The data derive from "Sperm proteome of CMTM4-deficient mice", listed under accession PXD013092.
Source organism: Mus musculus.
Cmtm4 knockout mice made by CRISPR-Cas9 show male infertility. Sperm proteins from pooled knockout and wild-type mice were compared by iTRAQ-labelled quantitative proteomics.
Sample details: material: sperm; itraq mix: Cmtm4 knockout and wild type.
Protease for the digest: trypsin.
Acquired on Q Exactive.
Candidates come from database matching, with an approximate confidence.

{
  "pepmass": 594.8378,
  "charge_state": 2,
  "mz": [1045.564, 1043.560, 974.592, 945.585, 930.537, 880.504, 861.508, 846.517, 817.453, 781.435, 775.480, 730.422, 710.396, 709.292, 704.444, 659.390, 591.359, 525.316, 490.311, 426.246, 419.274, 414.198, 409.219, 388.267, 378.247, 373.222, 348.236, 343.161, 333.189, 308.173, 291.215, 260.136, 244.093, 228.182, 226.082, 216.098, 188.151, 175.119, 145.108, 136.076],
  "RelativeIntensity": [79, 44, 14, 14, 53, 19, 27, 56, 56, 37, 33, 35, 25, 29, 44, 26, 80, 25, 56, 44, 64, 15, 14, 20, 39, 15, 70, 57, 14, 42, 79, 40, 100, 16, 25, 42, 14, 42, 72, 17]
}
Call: NEVAALTAAGK(+144.10) (99%)
Formula: C48[13C]3H89N14[15N]O17; Monoisotopic mass: 1187.6632 Da; Precursor mass error: -1.8 ppm; Matched intensity: 51%; Backbone bonds with an ion: 9 of 10; Protein's organism: Mus musculus; Residues the ladder does not order: N1-E2
Interpreted peaks:
intact tag: 145.108
a2: 216.098
b2-H2O: 226.082
b2: 244.093
y1: 291.215
b3: 343.161
y2: 348.236
b4: 414.198
y3: 419.274
y4: 490.311
y5: 591.359
y6: 704.444
y7: 775.480
y8: 846.517
y9: 945.585